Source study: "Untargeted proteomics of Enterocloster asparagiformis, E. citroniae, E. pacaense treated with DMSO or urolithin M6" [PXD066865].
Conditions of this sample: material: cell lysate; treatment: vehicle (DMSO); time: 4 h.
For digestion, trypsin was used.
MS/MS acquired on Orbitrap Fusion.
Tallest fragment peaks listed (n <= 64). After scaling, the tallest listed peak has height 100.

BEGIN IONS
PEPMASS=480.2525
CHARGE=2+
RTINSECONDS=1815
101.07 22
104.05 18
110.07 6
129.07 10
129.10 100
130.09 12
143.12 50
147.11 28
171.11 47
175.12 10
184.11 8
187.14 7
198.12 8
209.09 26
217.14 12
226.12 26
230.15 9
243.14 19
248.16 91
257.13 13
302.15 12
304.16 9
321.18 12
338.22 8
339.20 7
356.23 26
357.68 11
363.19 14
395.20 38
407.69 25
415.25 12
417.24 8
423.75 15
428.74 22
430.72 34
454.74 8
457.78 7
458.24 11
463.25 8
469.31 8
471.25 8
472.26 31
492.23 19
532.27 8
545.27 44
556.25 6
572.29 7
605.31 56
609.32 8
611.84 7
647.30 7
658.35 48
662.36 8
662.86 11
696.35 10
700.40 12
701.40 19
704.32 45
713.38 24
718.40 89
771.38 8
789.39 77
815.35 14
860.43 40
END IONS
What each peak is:
y1-H2O 129.10
y7 789.39
a2 143.12
y6 658.35
b2 171.11
y5 545.27
y8 860.43
y7++ 395.20
y8++ 430.72
y1 147.11
imm M 104.05
b3 302.15
y1-NH3 130.09
y3 321.18
y4 458.24
y7-H2O 771.38
p-H2O++ 471.25
imm H 110.07
Sequence: VAMLSHSSK
ID confidence: near certain
Modifications: none
Chemical formula: C40H70N12O13S
Calculated monoisotopic mass: 958.4906 Da
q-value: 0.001
Precursor neutral mass: 958.490 Da
Residues the ladder does not order: none
Probably co-isolated: NKLIEDTK (2+, m/z 480.77): b2 243.14, y2 248.16, b3 356.23, y3 363.19, b4 469.31, y4 492.23, y5 605.31, b6 713.38, y6 718.40